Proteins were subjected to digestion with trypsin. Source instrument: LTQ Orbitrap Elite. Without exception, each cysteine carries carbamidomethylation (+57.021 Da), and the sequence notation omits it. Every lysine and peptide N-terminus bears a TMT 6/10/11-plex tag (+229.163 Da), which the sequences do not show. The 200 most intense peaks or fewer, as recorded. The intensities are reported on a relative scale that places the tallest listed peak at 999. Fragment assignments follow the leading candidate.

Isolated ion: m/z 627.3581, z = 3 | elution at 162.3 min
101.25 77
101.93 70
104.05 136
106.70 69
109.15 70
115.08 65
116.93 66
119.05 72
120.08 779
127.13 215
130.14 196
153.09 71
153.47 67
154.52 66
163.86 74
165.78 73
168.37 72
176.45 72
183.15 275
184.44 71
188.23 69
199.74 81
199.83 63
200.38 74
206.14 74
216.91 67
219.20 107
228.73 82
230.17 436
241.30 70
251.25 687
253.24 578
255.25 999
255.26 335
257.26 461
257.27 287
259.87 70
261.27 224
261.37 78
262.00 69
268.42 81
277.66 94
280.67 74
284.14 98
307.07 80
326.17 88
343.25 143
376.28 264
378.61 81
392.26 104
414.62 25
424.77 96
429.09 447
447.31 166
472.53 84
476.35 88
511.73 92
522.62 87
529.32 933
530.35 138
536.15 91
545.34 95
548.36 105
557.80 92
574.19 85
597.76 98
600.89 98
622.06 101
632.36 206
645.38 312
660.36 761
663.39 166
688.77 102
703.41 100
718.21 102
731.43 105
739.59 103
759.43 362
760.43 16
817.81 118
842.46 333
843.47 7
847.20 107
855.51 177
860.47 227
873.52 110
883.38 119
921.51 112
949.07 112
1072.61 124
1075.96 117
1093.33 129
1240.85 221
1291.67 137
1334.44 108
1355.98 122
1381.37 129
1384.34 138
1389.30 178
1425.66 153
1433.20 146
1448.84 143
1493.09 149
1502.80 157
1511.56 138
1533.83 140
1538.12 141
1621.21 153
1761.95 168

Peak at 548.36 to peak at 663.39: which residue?
With a residue mass of 115.03, aspartate (D) matches the gap of 115.03.

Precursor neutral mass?
1879.052 Da [(m/z − 1.00728) × 3].

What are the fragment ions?
104.05 M immonium; 120.08 F immonium; 127.13 reporter; 130.14 reporter; 230.17 cleaved tag; 326.17 int. PLD; 343.25 b1; 376.28 y1; 447.31 y2; 529.32 b3; 530.35 y3-18; 548.36 y3; 632.36 a4; 645.38 y4-18; 660.36 b4; 663.39 y4; 731.43 a5; 759.43 b5; 760.43 b5 M+1; 842.46 b6-18; 843.47 b6-18 M+1; 855.51 y6-18; 860.47 b6; 873.52 y6

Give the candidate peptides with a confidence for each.
* IADMVTFPLDTAK (confidence 99%)

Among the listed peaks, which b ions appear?
b1, b3, b4, b5 and b6.